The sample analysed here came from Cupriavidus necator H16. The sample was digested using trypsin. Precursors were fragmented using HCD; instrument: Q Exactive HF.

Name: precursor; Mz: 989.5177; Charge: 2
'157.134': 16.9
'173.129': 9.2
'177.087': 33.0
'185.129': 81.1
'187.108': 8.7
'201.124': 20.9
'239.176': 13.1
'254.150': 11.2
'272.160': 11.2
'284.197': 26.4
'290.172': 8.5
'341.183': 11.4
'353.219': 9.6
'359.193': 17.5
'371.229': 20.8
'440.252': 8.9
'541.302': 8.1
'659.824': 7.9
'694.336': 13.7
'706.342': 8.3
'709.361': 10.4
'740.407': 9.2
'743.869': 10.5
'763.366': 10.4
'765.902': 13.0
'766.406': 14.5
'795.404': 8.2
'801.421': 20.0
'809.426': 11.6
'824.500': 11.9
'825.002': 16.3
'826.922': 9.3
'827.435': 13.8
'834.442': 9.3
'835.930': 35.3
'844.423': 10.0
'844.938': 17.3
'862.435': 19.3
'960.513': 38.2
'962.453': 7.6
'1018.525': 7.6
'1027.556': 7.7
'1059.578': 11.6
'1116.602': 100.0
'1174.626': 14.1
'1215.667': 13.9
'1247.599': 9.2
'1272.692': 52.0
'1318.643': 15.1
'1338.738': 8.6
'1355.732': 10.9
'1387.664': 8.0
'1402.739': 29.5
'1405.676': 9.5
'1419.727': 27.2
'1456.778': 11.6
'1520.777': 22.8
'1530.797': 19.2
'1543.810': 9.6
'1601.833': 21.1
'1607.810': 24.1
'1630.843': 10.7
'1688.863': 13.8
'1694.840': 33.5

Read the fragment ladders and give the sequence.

The precursor ion at m/z 989.5177 carries charge 2+, so its neutral mass is 1977.021 Da.

From the C-terminus, the y series, with water plus one proton (19.018) as its origin:
y2 177.087: +158.069 = tentatively A + S, or G + T, order unknown
y3 290.172: +113.085 = L/I
y 960.513: +670.341 = an unread stretch
y 1059.578: +99.065 = V
y 1116.602: +57.024 = G
y 1215.667: +99.065 = V
y 1272.692: +57.025 = G
y 1419.727: +147.035 = M(+15.99)
y 1520.777: +101.050 = T
y 1607.810: +87.033 = S
y 1694.840: +87.030 = S
Last y -> MH+ (whole peptide): 283.19 = an unread stretch

b ions, from the N-terminus, starting at a proton (1.007):
b2 185.129: +184.122 = tentatively A + L/I, order unknown
b3 284.197: +99.068 = V
b4 371.229: +87.032 = S
b 706.342: +335.113 = an unread stretch
b 763.366: +57.024 = G
b 862.435: +99.069 = V
b 1018.525: +156.090 = tentatively R, or G + V, order unknown
b 1174.626: +156.101 = R
b 1402.739: +228.113 = tentatively D + L/I, or E + V, or M + P, order unknown
b 1530.797: +128.058 = Q
b 1601.833: +71.036 = A
b 1688.863: +87.030 = S
From: last b ion; to: whole peptide (MH+ - H2O); difference: 271.15 = an unread stretch

What the steps support is {184.122}VSSTM[+15.9949]GVGVR{228.113}QASL{158.069}; they leave the rest open. L stands for leucine or isoleucine, which have the same mass.

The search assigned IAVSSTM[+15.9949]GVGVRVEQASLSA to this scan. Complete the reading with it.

184.122 = IA (calculated 184.121)
228.113 = VE (calculated 228.111)
158.069 = SA (calculated 158.069)
Whole peptide: calculated 1977.020 Da, measured 1977.021.

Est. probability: 99%
Fragment annotation: 1116.60 -> y11, 185.13 -> b2, 1272.69 -> y13, 960.51 -> y9, 835.93 -> b17-18(2+), 1694.84 -> y17, 177.09 -> y2, 1402.74 -> b14, 1419.73 -> y14, 284.20 -> b3, 1607.81 -> y16, 1520.78 -> y15, 1601.83 -> b16, 201.12 -> SL internal, 371.23 -> b4, 801.42 -> b16(2+), 862.44 -> b9, 1530.80 -> b15, 359.19 -> y4-18, 844.94 -> b17(2+), 157.13 -> a2, 766.41 -> b15(2+) iso1, 1174.63 -> b12, 1215.67 -> y12, 1688.86 -> b17, 765.90 -> b15(2+), 1456.78 -> y15-64, 1059.58 -> y10, 272.16 -> y3-18, 1355.73 -> y14-64, 1630.84 -> y17-64, 763.37 -> b8, 844.42 -> b9-18, 353.22 -> b4-18, 1543.81 -> y16-64, 834.44 -> a9, 173.13 -> SL-28 internal, 440.25 -> b5-18, 187.11 -> VS internal, 1338.74 -> b14-64, 290.17 -> y3, 706.34 -> b7, 795.40 -> y16-18(2+), 541.30 -> b6-18, 1018.53 -> b11